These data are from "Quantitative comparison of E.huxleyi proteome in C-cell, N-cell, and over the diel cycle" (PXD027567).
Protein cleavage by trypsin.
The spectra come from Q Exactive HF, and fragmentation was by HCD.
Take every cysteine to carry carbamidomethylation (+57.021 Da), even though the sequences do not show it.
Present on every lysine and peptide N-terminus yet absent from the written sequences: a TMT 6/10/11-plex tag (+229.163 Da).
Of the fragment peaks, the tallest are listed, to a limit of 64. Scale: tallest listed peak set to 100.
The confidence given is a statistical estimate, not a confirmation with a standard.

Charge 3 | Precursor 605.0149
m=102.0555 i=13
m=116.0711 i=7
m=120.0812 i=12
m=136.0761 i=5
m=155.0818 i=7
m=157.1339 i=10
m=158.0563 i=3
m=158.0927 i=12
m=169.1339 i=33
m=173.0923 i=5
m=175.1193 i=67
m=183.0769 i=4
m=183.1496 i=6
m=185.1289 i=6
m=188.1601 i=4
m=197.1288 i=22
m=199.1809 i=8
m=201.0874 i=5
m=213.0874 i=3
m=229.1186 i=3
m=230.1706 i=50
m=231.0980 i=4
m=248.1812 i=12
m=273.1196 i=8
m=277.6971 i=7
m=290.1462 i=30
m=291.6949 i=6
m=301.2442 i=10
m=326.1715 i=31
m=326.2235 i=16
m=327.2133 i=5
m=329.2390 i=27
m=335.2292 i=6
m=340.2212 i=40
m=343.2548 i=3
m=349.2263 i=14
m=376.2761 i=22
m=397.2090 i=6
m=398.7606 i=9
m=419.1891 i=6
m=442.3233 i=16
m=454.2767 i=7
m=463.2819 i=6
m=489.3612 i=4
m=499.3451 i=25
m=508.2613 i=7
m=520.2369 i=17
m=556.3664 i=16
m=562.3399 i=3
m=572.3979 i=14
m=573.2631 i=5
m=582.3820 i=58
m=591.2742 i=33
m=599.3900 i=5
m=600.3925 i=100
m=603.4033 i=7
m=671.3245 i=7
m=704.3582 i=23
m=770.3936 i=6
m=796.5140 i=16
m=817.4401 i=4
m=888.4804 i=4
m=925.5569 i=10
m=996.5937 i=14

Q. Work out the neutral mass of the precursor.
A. Subtract 1.00728 from the m/z and multiply the result by 3: 1812.023 Da.

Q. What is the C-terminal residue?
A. Arginine (R).

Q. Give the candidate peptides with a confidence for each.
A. VLGTPVEAIIATEDR
Confidence: very strong

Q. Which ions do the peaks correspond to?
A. 102.0555 E immonium, 155.0818 int. AT-H2O, 157.1339 int. AI-CO, 158.0927 y1-NH3, 169.1339 int. PV-CO, 173.0923 int. AT, 175.1193 y1, 183.0769 int. EA-H2O, 185.1289 int. AI, 197.1288 int. PV, 201.0874 int. EA, 213.0874 int. TE-H2O, 229.1186 int. VE, 230.1706 intact tag, 231.0980 int. TE, 273.1196 y2-NH3, 290.1462 y2, 301.2442 a1, 326.1715 int. PVE, 329.2390 b1, 397.2090 int. PVEA, 419.1891 y3, 442.3233 b2, 499.3451 b3, 520.2369 y4, 572.3979 a4, 573.2631 y5-H2O, 582.3820 b4-H2O, 591.2742 y5, 600.3925 b4, 704.3582 y6, 796.5140 b6, 817.4401 y7, 888.4804 y8, 925.5569 b7, 996.5937 b8